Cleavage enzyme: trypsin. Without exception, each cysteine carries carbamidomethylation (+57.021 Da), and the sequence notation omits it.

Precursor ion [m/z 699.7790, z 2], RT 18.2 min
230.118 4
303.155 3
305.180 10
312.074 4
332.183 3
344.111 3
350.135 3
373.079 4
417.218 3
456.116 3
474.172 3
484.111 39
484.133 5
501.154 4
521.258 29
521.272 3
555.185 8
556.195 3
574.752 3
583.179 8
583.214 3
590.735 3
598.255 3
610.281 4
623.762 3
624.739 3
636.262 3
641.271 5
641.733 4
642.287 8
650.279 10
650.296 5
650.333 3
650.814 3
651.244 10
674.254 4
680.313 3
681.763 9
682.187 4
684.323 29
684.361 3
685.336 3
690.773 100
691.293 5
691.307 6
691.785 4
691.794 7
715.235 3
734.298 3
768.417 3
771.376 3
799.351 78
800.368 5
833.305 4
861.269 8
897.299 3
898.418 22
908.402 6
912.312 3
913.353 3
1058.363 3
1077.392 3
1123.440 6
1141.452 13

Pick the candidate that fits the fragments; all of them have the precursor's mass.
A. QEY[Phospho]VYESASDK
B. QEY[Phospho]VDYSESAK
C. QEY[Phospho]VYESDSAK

B, namely QEY[Phospho]VDYSESAK. Looking at matched b and y ions, we get 3 for A, 7 for B and 4 for C.

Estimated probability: 99%
Fragment annotation: {"parent-H2O^2": 690.773, "y7": 799.351, "b3-NH3": 484.111, "y6": 684.323, "y5": 521.258, "y8": 898.418, "y9": 1141.452, "y3": 305.180, "b4-NH3": 583.179, "b6-NH3": 861.269, "y9-H2O": 1123.440, "a2": 230.118, "int(EY[Phospho])": 373.079, "b5": 715.235}